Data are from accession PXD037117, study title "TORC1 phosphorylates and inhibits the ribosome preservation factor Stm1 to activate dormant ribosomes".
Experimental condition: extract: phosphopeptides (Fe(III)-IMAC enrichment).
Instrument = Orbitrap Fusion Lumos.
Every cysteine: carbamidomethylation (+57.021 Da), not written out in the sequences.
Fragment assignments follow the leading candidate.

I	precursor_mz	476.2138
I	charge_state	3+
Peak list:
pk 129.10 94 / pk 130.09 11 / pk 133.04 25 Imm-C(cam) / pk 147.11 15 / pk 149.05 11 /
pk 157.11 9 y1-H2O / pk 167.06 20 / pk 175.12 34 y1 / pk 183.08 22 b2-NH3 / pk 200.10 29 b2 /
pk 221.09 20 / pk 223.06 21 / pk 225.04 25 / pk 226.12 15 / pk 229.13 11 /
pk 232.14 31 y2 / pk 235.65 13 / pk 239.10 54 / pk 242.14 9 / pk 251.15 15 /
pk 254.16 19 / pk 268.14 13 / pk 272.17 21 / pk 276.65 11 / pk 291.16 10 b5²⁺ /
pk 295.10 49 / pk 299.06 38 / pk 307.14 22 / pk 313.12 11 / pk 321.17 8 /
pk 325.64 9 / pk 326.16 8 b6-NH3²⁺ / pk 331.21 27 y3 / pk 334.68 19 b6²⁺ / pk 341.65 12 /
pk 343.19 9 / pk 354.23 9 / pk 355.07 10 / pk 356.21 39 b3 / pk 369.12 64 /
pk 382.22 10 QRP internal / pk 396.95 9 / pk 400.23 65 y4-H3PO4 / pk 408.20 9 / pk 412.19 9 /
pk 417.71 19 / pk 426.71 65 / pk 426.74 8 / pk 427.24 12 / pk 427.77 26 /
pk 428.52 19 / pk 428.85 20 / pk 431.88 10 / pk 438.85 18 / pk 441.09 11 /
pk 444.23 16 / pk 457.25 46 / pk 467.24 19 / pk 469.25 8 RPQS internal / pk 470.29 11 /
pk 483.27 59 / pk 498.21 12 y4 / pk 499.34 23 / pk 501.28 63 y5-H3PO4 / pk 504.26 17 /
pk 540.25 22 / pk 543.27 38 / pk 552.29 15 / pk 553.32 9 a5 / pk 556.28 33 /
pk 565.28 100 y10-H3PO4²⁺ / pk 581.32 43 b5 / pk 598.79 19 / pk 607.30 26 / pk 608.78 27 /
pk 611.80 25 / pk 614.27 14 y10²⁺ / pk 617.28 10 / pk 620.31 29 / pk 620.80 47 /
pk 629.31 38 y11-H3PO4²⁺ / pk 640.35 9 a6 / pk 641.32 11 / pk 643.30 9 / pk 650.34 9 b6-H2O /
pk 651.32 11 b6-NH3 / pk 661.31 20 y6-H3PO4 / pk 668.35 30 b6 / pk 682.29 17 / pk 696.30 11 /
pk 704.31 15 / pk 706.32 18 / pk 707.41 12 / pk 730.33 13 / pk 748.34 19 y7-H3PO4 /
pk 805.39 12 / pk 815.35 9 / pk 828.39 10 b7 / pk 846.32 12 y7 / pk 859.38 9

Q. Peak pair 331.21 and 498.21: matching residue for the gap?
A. The observed gap, 167.00, agrees with the residue mass of serine (S) with phosphorylation, 167.00.

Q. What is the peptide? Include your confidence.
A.
1. AQRPQSCTS[Phospho]VGR (0.99)

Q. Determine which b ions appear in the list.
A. b2, b3, b5, b6 and b7.